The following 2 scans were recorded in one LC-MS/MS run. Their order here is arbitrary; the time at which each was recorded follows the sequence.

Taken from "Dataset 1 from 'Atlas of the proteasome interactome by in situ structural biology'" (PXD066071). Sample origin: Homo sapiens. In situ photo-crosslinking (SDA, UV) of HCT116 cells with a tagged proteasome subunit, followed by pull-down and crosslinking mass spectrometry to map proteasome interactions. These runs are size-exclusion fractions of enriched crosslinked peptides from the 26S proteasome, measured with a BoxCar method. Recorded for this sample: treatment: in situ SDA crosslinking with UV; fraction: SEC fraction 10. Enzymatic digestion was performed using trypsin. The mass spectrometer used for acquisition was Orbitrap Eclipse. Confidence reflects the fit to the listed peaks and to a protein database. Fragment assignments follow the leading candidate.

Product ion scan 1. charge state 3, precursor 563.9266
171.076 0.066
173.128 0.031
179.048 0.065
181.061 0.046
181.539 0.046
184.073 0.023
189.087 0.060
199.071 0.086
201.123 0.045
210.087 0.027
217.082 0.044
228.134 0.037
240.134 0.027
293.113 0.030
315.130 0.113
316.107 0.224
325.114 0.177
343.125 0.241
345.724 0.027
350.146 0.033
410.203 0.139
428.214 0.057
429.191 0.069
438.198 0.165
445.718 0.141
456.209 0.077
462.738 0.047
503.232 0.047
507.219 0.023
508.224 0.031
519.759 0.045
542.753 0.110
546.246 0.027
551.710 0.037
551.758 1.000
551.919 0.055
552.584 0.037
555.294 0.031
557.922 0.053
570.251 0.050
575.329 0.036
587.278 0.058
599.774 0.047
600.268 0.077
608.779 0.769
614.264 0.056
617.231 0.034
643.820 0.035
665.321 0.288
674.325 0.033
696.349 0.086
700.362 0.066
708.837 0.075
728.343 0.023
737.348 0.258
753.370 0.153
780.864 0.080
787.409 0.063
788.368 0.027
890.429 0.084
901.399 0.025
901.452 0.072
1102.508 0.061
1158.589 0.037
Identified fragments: y1 +C[Carbamidomethyl] 179.048, y2 +H 316.107, y3 +I 429.191, y6 +PAV 696.349, y7 +G 753.370, y8 +H 890.429, y8²⁺ 445.718, y9²⁺ +D 503.232, y10 +P 1102.508, y10²⁺ 551.758, y11²⁺ +N 608.779, y12²⁺ +L 665.321, y13²⁺ +S 708.837, y14²⁺ +G 737.348, y15²⁺ +S 780.864, b2 +ES 217.082, b11²⁺ 546.246, y10-H2O²⁺ 542.753, y11-H2O²⁺ 599.774, y11-NH3²⁺ 600.268, y14-H2O²⁺ 728.343, b2-H2O 199.071, b4-H2O 343.125, b5-H2O 456.209, b6-H2O 570.251, a2 189.087, p-H2O³⁺ 557.922, SL-CO internal 173.128, SL internal 201.123, LN internal 228.134, PDH internal 350.146
First choice: ESGSLNPDHGPAVIHC[Carbamidomethyl]
Probability correct: 99%
tR = 26.3 min

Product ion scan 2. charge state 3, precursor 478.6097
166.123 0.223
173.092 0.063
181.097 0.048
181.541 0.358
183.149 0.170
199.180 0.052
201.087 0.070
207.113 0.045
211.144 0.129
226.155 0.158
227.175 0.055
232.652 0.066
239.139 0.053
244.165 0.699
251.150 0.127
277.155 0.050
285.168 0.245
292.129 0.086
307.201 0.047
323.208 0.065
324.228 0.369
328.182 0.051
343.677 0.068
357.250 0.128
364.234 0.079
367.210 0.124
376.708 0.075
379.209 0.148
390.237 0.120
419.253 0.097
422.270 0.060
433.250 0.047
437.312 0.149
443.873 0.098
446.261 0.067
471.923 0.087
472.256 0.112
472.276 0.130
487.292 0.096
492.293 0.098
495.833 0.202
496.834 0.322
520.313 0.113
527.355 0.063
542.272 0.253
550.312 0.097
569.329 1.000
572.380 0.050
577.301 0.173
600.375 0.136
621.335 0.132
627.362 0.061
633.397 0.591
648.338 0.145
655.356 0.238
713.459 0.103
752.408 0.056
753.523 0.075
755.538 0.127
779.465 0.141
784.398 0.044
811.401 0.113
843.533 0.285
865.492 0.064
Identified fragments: y4 472.276, y5 +P 569.329, y5²⁺ 285.168, y7 +PL 779.465, y7²⁺ 390.237, b2 +YQ 292.129, b4 +IH 542.272, b5 +I 655.356, b5²⁺ 328.182, b6 +P 752.408, b6²⁺ 376.708, b7 +L 865.492, b7²⁺ 433.250, y11-NH3²⁺ 627.362, PPK internal 323.208, IPL internal 324.228, IHI internal 364.234, QIH internal 379.209, QIHI internal 492.293
First choice: YQIHIPLPPKID
Probability correct: 99%
tR = 60.7 min